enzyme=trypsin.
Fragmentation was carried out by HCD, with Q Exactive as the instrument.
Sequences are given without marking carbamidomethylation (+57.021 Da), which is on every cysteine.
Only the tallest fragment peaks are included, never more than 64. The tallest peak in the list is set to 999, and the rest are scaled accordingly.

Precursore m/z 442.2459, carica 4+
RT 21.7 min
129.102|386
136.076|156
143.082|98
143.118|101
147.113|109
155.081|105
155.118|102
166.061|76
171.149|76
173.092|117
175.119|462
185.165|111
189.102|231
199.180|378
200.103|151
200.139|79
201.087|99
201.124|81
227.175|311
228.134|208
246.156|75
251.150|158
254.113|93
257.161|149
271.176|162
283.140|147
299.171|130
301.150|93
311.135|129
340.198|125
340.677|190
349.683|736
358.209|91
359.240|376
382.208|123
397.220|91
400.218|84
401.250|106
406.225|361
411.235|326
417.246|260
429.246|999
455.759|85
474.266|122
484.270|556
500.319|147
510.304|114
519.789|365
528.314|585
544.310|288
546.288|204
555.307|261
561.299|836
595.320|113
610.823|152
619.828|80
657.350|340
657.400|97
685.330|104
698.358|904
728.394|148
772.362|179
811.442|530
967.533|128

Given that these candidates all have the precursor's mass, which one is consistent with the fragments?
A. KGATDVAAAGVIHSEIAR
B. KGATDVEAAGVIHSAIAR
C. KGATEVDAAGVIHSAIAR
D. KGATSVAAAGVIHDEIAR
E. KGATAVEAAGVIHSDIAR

It is E, KGATAVEAAGVIHSDIAR. b and y ions matched in the spectrum: 5 for A, 5 for B, 5 for C, 6 for D and 21 for E.

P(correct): 0.99
Fragment ions:
- 175.12: y_1
- 246.16: y_2
- 359.24: y_3
- 474.27: y_4
- 561.30: y_5
- 698.36: y_6
- 349.68: y_6^2
- 811.44: y_7
- 406.23: y_7^2
- 455.76: y_8^2
- 967.53: y_9
- 484.27: y_9^2
- 519.79: y_10^2
- 555.31: y_11^2
- 619.83: y_12^2
- 257.16: b_3
- 358.21: b_4
- 429.25: b_5
- 528.31: b_6
- 728.39: b_8
- 400.22: b_9^2
- 340.68: y_6-H2O^2
- 397.22: y_7-H2O^2
- 610.82: y_12-H2O^2
- 340.20: b_4-H2O
- 411.24: b_5-H2O
- 510.30: b_6-H2O
- 401.25: a_5
- 500.32: a_6
- 143.08: int(AA)
- 155.08: int(AT-H2O)
- 173.09: int(AT)
- 200.10: int(AAG)
- 201.09: int(EA)
- 228.13: int(AGV)
- 251.15: int(IH)
- 299.17: int(AAGV)
- 301.15: int(GATA)